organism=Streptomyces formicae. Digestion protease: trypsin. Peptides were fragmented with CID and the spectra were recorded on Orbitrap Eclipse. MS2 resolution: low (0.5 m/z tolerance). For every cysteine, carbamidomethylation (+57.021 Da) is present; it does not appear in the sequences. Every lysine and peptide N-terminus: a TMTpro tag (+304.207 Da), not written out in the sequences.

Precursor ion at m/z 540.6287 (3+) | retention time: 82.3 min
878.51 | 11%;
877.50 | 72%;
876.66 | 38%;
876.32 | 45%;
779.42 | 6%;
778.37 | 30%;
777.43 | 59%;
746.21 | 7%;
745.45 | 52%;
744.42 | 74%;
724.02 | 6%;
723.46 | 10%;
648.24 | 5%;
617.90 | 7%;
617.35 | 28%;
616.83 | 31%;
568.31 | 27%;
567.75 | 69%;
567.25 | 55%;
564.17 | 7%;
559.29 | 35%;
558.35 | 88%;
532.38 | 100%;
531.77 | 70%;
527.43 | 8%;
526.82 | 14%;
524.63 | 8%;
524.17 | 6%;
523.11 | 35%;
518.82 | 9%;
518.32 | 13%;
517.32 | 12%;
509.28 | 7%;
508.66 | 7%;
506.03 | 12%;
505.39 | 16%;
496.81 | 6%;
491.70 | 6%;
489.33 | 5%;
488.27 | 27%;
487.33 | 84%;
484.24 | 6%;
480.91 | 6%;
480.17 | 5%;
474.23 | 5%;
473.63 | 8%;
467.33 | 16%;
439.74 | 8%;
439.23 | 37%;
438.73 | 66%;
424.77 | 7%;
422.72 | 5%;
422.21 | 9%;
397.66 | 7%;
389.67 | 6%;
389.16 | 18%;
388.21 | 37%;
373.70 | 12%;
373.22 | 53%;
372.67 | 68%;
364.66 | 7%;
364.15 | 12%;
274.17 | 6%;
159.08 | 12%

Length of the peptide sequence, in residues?
11 residues.

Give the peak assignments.
159.08 is W immonium; 274.17 is y2; 372.67 is y6++; 388.21 is y3; 422.21 is y7++; 438.73 is b5++; 487.33 is y4; 488.27 is y4 isotope; 505.39 is a2; 531.77 is b6++; 558.35 is y5; 559.29 is y5 isotope; 567.75 is b7++; 616.83 is b8++; 648.24 is b3; 723.46 is b10++; 744.42 is y6; 777.43 is b4; 778.37 is b4 isotope

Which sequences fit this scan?
DLDEVWAVNVR
P(correct): 99%
Lower-ranked matches: -

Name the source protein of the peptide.
3-oxoacyl-[acyl-carrier protein] reductase (KY5_0707, A0A291Q2K7), residues 108 to 118.

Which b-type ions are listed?
b3, b4, b5, b6, b7, b8 and b10.

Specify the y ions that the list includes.
y2, y3, y4, y5, y6 and y7.